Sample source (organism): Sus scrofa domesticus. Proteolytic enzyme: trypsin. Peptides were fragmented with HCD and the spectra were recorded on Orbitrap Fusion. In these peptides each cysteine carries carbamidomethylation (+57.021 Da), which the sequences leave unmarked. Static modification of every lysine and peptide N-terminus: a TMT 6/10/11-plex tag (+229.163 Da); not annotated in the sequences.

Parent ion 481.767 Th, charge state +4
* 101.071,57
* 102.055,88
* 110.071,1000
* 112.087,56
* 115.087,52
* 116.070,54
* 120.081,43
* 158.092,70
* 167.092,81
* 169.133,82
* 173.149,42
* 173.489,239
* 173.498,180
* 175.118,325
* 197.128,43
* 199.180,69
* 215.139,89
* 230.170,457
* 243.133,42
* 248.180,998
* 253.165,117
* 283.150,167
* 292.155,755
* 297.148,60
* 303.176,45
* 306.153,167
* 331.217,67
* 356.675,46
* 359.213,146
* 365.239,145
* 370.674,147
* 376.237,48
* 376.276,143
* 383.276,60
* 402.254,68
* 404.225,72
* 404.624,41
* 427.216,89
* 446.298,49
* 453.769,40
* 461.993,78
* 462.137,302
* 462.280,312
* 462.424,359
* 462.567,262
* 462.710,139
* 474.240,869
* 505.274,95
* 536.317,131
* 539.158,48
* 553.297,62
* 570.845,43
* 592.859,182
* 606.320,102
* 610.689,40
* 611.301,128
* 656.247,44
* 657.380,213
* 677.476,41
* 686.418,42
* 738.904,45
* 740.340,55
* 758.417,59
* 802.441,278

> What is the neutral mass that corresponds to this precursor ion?
M = (m/z − 1.00728) × 4 = 1923.039 Da.

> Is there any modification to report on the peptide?
No modifications to list.

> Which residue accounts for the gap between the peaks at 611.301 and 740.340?
The interval measures 129.039 and matches glutamate (E), residue mass 129.043.

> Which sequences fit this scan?
- EDHELLRPVTTTQR, probability 99%

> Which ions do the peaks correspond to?
175.12 y1
303.18 y2
404.23 y3
505.27 y4
606.32 y5
802.44 y7
536.32 y9^2
592.86 y10^2
657.38 y11^2
359.21 b1
474.24 b2
611.30 b3
306.15 b3^2
740.34 b4
370.67 b4^2
427.22 b5^2
158.09 y1-NH3
297.15 b3-H2O^2
553.30 b7-NH3^2
331.22 a1
169.13 internal-PV-CO
197.13 internal-PV
215.14 internal-EL-CO
243.13 internal-EL
383.28 internal-LLR
101.07 immonium Q
102.06 immonium E
110.07 immonium H
112.09 immonium R-NH3
230.17 cleaved tag

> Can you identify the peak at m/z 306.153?
m/z 306.153 corresponds to b3^2, i.e. the first 3 residues (EDH), charge 2+.

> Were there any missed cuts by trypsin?
No missed cleavages.